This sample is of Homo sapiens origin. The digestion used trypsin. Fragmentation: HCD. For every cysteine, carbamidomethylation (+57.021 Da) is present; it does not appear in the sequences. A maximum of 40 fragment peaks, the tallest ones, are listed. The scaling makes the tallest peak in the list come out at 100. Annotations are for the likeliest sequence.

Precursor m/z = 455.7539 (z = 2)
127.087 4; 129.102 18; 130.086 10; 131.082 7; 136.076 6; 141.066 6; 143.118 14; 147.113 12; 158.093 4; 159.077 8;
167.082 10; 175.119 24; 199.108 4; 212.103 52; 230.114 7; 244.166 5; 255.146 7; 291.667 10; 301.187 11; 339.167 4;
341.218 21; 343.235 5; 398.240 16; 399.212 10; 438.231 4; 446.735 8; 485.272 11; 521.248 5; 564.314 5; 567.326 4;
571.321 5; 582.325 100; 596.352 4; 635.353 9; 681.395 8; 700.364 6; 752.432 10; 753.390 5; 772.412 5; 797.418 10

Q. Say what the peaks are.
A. y1 147.113, y2 244.166, y3 341.218, y4 398.240, y5 485.272, y6 582.325, y6(2+) 291.667, y7 681.395, y8 752.432, b2 159.077, b3 230.114, y1-H2O 129.102, y1-NH3 130.086, y6-H2O 564.314, b2-H2O 141.066, b3-H2O 212.103, a2 131.082, int(PSGP) 339.167

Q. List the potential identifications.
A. ASAVPSGPPK (0.99)

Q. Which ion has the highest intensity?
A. At m/z 582.325 the ion is y6, which denotes the last 6 residues (PSGPPK), charge 1+.